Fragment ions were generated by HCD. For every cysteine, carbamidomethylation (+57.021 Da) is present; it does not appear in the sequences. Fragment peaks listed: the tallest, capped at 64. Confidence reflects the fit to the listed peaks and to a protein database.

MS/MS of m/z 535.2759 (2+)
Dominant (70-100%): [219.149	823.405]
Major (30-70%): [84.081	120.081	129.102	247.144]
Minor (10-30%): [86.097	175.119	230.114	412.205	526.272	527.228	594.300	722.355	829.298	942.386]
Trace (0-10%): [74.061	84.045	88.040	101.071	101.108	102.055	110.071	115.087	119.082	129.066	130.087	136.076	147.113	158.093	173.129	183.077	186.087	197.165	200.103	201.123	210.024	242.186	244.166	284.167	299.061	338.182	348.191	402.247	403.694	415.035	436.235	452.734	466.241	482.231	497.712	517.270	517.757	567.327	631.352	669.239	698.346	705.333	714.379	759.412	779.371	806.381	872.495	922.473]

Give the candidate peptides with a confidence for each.
FVTQQQYR
Probability correct: 99%

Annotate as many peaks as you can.
Imm-T	74.061
Imm-Q-NH3	84.045
Imm-Q	101.071
Imm-F	120.081
Imm-Y	136.076
y1-NH3	158.093
internal-VT-CO	173.129
y1	175.119
internal-VT	201.123
a2	219.149
internal-TQ	230.114
b2	247.144
y2	338.182
b3	348.191
y6-NH3++	403.694
y6++	412.205
y7-H2O++	452.734
y3	466.241
prec-H2O++	526.272
y4	594.300
y5-NH3	705.333
y5	722.355
y6-NH3	806.381
y6	823.405
y7	922.473